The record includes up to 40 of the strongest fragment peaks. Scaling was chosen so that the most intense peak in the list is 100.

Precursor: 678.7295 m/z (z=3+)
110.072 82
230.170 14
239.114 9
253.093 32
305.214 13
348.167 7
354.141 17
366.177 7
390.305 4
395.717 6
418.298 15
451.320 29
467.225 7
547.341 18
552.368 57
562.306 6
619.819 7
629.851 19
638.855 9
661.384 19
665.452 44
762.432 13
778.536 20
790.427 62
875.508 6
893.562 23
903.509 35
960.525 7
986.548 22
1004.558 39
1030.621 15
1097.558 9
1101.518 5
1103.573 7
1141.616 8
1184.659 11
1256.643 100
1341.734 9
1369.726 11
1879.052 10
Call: [TMTpro]-LENELTHDIITK[TMTpro]
Assignment confidence: 99%
Explained intensity: 87%
Bond coverage: 11 of 11
Protein: Alpha-1-antitrypsin (SERPINA1, P01009)
Measured neutral mass: 2033.167 Da
Peptide ends: one end was not made by the enzyme
Annotated peaks: 110.072 = imm(H), 239.114 = int. TH, 253.093 = int. HD, 305.214 = tag ion, 354.141 = int. THD, 366.177 = int. HDI, 390.305 = a1, 418.298 = b1, 451.320 = y1, 467.225 = int. LTHD, 547.341 = b2, 552.368 = y2, 562.306 = b7-H2O(2+), 619.819 = b8-H2O(2+), 661.384 = b3, 665.452 = y3, 762.432 = a4, 778.536 = y4, 790.427 = b4, 893.562 = y5, 903.509 = b5, 986.548 = b6-H2O, 1004.558 = b6, 1030.621 = y6, 1141.616 = b7, 1256.643 = b8, 1341.734 = a9, 1369.726 = b9

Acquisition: Derived from Homo sapiens. SP3 digestion with Lys-C/trypsin, serial TiO2 then Fe-NTA phosphopeptide enrichment, TMTpro labelling, high-pH reversed-phase fractionation into 12 fractions, nanoLC C18 on Q Exactive HF-X, MS2 by HCD. Recorded for this sample: material: left ventricular myocardium. Digestion of the proteins employed trypsin. MS/MS acquired on Q Exactive HF-X. Fragments with a clear isotope pattern were recalculated as singly charged ions.